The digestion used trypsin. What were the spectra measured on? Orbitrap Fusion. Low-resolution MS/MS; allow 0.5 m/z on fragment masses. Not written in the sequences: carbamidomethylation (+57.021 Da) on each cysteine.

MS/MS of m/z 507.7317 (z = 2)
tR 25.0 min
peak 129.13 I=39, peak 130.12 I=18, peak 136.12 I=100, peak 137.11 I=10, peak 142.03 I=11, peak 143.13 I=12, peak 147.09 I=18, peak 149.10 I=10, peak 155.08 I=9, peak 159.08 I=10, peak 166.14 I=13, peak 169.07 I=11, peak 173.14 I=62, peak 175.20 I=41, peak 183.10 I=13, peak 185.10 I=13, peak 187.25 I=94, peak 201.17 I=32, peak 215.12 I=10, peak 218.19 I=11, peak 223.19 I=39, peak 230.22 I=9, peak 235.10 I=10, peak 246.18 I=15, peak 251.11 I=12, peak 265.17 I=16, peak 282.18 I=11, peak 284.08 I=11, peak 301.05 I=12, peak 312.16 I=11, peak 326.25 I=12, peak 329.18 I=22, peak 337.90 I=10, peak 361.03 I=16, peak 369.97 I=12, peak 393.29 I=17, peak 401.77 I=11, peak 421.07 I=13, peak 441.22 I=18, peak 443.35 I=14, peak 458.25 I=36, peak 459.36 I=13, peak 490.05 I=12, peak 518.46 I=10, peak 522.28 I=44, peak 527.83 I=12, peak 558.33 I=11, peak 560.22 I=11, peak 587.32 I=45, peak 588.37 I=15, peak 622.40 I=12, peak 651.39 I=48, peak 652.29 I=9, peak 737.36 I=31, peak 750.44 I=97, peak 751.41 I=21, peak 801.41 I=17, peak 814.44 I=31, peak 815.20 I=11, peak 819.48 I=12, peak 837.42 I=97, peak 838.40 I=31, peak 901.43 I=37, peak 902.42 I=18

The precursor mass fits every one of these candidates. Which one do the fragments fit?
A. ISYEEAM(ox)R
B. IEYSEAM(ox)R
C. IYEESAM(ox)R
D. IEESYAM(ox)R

A, sequence ISYEEAM(ox)R.

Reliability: 99%
Peak labels: 175.20 (y1), 393.29 (y3), 522.28 (y4), 651.39 (y5), 326.25 (y5^2+), 814.44 (y6), 901.43 (y7), 201.17 (b2), 622.40 (b5), 183.10 (b2-H2O), 173.14 (a2), 136.12 (immonium Y), 652.29 (y5 13C), 902.42 (y7 13C)